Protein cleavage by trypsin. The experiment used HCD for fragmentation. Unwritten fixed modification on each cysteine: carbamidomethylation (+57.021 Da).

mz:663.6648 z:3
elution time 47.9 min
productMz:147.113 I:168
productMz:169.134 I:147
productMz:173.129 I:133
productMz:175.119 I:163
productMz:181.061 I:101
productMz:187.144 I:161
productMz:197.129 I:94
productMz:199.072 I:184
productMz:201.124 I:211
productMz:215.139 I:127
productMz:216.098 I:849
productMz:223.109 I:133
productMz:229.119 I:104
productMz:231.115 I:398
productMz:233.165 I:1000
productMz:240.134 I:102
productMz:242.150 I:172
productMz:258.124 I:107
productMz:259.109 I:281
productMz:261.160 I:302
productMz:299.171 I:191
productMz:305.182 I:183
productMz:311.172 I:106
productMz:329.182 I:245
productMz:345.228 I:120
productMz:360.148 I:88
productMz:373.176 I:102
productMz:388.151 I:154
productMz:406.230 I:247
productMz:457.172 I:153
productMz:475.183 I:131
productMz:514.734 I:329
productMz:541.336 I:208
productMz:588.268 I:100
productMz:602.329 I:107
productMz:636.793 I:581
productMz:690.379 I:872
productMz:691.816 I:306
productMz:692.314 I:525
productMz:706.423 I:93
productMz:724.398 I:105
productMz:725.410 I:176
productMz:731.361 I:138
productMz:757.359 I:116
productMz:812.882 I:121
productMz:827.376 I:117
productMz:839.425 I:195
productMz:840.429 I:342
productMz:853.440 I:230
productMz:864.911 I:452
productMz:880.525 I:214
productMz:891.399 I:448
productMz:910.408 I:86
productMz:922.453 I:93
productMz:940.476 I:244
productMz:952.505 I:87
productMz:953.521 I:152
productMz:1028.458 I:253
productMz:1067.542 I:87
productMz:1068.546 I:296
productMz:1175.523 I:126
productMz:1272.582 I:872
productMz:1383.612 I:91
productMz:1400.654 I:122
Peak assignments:
| m/z | ion |
|---|---|
| 175.12 | y1 +R |
| 345.23 | y3 +LG |
| 602.33 | y5 +QE |
| 891.40 | y7 +CE |
| 1028.46 | y8 +H |
| 514.73 | y8++ |
| 1175.52 | y9 +F |
| 588.27 | y9++ |
| 1272.58 | y10 +P |
| 636.79 | y10++ |
| 757.36 | y12++ +IQ |
| 864.91 | y14++ +SQ |
| 261.16 | b2 +FL |
| 1383.61 | y11-NH3 |
| 691.82 | y11-H2O++ |
| 692.31 | y11-NH3++ |
| 812.88 | y13-NH3++ |
| 233.17 | a2 |
| 173.13 | internal-LS-CO |
| 201.12 | internal-LS |
| 216.10 | internal-SQ |
| 242.15 | internal-QI |
| 311.17 | internal-LSQ-H2O |
| 329.18 | internal-LSQ |
Suggested sequence: FLSQIQPFHCEQELGR
Reliability: 0.99
Chemical formula: C88H133N25O26S
Error: +7.6 ppm
Share of listed intensity explained: 52%
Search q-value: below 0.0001
Probable co-eluting peptide: GSIDIDYTLATR, 2+, precursor 662.84. Ions: y6 724.40, y7 839.43, y8 952.51, y9 1067.54